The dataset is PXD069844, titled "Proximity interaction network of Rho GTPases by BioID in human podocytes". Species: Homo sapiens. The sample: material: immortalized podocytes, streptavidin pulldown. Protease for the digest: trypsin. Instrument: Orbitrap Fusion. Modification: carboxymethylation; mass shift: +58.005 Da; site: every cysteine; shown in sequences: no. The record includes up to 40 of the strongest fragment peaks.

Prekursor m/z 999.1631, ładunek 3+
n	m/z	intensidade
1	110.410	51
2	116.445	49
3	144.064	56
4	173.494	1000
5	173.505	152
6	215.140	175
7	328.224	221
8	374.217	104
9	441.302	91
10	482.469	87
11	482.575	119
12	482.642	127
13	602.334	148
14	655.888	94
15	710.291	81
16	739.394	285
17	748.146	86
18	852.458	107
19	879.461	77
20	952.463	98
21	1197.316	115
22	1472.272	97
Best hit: TLLIVSHDQGFLDDVCTDIIHLDAQR [fairly high]
Molecular formula: C130H207N35O44S; Mass error: -2.7 ppm; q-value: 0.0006; From protein: ATP-binding cassette sub-family F member 1 (ABCF1, Q8NE71); Observed mass: 2994.467 Da
Fragment matches:
y_6: 739.39
b_3: 328.22
b_2: 215.14
y_5: 602.33
y_7: 852.46
y_3: 374.22
b_4: 441.30